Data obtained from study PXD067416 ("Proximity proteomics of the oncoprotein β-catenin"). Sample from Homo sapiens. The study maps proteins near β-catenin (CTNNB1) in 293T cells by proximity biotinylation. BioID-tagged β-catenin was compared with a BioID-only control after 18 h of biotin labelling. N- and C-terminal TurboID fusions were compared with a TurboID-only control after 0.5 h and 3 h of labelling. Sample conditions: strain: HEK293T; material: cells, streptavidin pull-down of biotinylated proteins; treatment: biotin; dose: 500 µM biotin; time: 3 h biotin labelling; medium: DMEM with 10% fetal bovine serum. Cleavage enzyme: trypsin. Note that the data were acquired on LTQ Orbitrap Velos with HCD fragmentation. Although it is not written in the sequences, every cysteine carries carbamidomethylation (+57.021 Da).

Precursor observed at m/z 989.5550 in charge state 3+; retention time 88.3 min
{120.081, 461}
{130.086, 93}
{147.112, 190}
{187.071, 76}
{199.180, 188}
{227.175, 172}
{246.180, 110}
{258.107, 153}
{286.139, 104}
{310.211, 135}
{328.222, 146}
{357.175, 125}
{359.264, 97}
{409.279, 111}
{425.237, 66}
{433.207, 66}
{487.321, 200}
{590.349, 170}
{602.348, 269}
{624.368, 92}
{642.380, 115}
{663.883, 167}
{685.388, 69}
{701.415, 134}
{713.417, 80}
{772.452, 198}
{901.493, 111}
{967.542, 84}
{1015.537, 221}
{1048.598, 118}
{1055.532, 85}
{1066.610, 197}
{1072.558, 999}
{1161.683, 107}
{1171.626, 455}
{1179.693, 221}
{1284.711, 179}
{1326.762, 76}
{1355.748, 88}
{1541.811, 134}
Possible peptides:
- LITVNTPDLVLFVGEALVGNEAVDQLVK [99%]
Elemental formula: C135H224N32O42
Precursor mass error: +1.9 ppm
Intensity explained: 94%
Cleavages seen: 21 of 27
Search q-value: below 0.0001
Organism: Homo sapiens
Measured neutral mass: 2965.643 Da
Explained peaks:
{120.081, 461} = immonium F
{130.086, 93} = y1-17
{147.112, 190} = y1
{187.071, 76} = int(GE)
{199.180, 188} = a2
{227.175, 172} = b2
{246.180, 110} = y2
{258.107, 153} = int(GEA)
{286.139, 104} = int(VGE)
{310.211, 135} = b3-18
{328.222, 146} = b3
{357.175, 125} = int(DQL)
{359.264, 97} = y3
{409.279, 111} = b4-18
{425.237, 66} = int(PDLV)
{433.207, 66} = int(FVGE)
{487.321, 200} = y4
{590.349, 170} = unknown
{602.348, 269} = y5
{624.368, 92} = b6-18
{642.380, 115} = b6
{663.883, 167} = unknown
{685.388, 69} = int(PDLVLF)
{701.415, 134} = y6
{713.417, 80} = unknown
{772.452, 198} = y7
{901.493, 111} = y8
{967.542, 84} = b9
{1015.537, 221} = y9
{1048.598, 118} = b10-18
{1055.532, 85} = y10-17
{1066.610, 197} = b10
{1072.558, 999} = y10
{1161.683, 107} = b11-18
{1171.626, 455} = y11
{1179.693, 221} = b11
{1284.711, 179} = y12
{1326.762, 76} = b12
{1355.748, 88} = y13
{1541.811, 134} = y15